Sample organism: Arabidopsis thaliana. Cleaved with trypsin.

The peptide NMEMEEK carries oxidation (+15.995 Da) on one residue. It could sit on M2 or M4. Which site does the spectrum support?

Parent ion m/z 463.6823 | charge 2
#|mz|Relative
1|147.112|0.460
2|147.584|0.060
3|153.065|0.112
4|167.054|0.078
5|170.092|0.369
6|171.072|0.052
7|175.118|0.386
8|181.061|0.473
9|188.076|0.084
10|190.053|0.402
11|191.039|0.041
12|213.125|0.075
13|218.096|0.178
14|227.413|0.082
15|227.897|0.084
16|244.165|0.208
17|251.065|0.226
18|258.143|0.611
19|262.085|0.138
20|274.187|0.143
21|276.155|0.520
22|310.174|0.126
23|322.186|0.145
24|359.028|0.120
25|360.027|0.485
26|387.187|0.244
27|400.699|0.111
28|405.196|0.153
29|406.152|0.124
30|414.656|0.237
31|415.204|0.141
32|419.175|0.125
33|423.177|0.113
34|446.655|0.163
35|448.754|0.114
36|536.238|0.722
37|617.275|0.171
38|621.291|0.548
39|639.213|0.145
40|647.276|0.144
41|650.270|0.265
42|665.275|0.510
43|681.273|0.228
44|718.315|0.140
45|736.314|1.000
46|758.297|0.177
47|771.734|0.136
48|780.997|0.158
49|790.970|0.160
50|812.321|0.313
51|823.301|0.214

The site is M2, that is, NM(ox)EMEEK. The ion evidence from b2 at 262.085, y4 at 536.238 and y5 at 665.275 matches a modified M2 and not a modification on M4.

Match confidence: high
Fragment annotation:
- y1, 147.112
- y2, 276.155
- y3, 405.196
- y4, 536.238
- y5, 665.275
- y6, 812.321
- b2, 262.085
- y2-H2O, 258.143
- y3-H2O, 387.187
- y5-H2O, 647.276